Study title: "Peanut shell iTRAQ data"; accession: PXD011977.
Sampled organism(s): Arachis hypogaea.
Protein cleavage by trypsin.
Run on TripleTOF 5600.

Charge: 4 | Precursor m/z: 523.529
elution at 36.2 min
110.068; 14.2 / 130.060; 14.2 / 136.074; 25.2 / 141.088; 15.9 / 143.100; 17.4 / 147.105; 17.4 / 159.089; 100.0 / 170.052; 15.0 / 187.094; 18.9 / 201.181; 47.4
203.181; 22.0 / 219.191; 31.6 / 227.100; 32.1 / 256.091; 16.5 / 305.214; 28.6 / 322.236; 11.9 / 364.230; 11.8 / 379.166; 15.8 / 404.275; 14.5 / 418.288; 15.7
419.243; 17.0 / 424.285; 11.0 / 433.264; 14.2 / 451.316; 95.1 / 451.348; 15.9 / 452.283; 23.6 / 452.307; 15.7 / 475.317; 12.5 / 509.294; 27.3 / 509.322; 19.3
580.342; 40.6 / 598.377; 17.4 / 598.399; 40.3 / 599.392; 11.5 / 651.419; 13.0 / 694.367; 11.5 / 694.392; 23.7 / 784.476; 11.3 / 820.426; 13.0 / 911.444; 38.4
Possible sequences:
- (itraq8)-FGANC(cam)GPEAVWFK(itraq8) [0.99]
Modifications: an iTRAQ 8-plex tag on the N-terminus, carbamidomethylation on C5 and an iTRAQ 8-plex tag on K13; Calculated mass: 2090.0869 Da; Matched intensity: 45%; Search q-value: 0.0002; Observed mass: 2090.087 Da; Stretches of unproven order: C5-G6, P7-V10
Ion assignments:
159.089  imm W
451.316  y1
580.342  b3
911.444  b6
305.214  whole tag
509.294  b2
694.392  b4
452.283  b1
598.377  y2
820.426  y12^2
784.476  y3
424.285  a1